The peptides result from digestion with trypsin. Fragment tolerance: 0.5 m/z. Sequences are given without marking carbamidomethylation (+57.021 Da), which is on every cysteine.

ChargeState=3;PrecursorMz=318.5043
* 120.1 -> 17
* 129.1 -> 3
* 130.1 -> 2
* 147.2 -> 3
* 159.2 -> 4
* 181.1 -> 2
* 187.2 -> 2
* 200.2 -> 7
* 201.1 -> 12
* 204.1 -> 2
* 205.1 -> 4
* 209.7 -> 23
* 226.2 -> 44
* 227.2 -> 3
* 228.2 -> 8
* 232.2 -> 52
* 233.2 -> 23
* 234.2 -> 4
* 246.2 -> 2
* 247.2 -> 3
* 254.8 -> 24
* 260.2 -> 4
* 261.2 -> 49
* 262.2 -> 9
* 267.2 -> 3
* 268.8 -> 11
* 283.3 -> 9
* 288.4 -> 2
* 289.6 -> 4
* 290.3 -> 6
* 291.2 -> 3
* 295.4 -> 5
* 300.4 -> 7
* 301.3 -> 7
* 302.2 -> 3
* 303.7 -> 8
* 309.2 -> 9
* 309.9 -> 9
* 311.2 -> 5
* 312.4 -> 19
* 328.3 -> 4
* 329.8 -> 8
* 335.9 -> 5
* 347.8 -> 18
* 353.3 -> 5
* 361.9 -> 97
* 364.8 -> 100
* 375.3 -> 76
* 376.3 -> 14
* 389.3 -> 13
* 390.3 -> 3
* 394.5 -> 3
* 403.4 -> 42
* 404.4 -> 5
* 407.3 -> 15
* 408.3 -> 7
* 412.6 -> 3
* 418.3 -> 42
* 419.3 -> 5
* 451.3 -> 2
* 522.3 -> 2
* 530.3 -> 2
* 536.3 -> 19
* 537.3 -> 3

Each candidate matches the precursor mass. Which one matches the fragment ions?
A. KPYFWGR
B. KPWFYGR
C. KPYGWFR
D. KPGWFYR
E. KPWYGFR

A, i.e. KPYFWGR. Ion matches (b and y): 10 for A, 6 for B, 6 for C, 6 for D and 5 for E.

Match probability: 0.95
Marked peaks: 120.1 -> F immonium | 159.2 -> W immonium | 209.7 -> y3++ | 226.2 -> b2 | 232.2 -> y2 | 268.8 -> b4++ | 283.3 -> y4++ | 361.9 -> b5++ | 364.8 -> y5++ | 389.3 -> b3 | 418.3 -> y3 | 419.3 -> y3 M+1 | 536.3 -> b4 | 537.3 -> b4 M+1